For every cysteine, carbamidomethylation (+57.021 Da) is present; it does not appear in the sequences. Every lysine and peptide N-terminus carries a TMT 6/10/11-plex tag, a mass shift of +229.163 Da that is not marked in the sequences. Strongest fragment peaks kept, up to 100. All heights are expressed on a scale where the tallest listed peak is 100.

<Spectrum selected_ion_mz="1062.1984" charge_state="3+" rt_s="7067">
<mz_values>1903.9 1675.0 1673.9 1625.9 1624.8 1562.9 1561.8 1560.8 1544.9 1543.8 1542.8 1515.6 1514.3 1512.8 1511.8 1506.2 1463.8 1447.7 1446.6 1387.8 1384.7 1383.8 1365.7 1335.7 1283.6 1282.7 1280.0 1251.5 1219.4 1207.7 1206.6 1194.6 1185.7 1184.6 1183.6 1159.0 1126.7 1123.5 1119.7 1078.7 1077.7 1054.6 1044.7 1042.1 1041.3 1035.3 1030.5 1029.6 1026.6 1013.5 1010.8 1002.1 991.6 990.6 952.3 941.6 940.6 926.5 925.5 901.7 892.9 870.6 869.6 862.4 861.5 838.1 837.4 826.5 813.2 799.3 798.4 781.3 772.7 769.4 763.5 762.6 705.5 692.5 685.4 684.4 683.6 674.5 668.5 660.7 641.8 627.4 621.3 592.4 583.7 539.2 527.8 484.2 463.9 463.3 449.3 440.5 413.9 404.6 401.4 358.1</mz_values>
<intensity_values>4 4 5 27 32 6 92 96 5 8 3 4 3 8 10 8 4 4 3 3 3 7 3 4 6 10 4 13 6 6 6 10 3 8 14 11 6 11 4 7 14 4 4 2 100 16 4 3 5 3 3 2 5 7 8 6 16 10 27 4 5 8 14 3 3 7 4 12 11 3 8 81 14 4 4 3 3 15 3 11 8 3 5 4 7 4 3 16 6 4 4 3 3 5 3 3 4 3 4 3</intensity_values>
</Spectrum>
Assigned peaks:
- y14, 1560.8
- y14 M+1, 1561.8
- y14++, 781.3
- b12, 1624.8
- b12 M+1, 1625.9
- b6 or b14++, 925.5
- b8++, 592.4
- y9, 940.6
- b10++, 692.5
- y8, 869.6
- b8, 1183.6
- y10, 1077.7
- b20++, 1251.5
- b5, 826.5
- y6, 684.4
- b12++, 813.2
- b18++, 1159.0
- b17++, 1123.5
- b19++, 1194.6
- b9, 1282.7
- b11, 1511.8
- y14-NH3, 1543.8
- y7 or a5, 798.4
- y8 M+1, 870.6
- b11 M+1, 1512.8
- b8 M+1, 1184.6
- y10 M+1, 1078.7
- y11, 1206.6
- b9 M+1, 1283.6
- y11 M+1, 1207.7
- y9 M+1, 941.6
- y14-NH3 M+1, 1544.9
- y15, 1673.9
- y15 M+1, 1675.0
- y12, 1335.7
- y15++, 837.4
- y16++, 901.7
- y5, 627.4
- y3, 401.4
- y13, 1463.8
- b4, 769.4
- b7, 1054.6
- b13++, 861.5
- y6 M+1, 685.4
- b10-H2O, 1365.7
Best match: YQM(+15.99)TGVEEVTQIPQEEHAANGPELLR (confident)
Chemical formula: C134[13C]4H219N36[15N]O47S; Monoisotopic mass: 3183.5709 Da; Source protein: Disintegrin and metalloproteinase domain-containing protein 10 (ADAM10, O14672); Location: 185-210; Organism: Homo sapiens; Stretches of unproven order: Y1-T4, V6-E7, P22-E23, L24-R26

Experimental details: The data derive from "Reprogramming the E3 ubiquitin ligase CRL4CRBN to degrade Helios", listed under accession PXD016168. The analysed material came from Homo sapiens. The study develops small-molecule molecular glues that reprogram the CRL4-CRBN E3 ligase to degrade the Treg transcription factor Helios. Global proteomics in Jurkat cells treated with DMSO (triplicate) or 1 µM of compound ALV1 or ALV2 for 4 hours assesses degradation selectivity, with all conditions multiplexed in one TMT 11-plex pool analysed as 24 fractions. Experimental condition: run type: fraction series; strain: Jurkat; material: cells; health: T-cell acute lymphoblastic leukemia cell line; time: 4 hours; tmt channels: vehicle (DMSO) x3, ALV1 1 µM, ALV2 1 µM; fraction: 15. The digest was prepared with trypsin. Setup: Orbitrap Fusion Lumos, CID. Fragment tolerance: 0.5 m/z.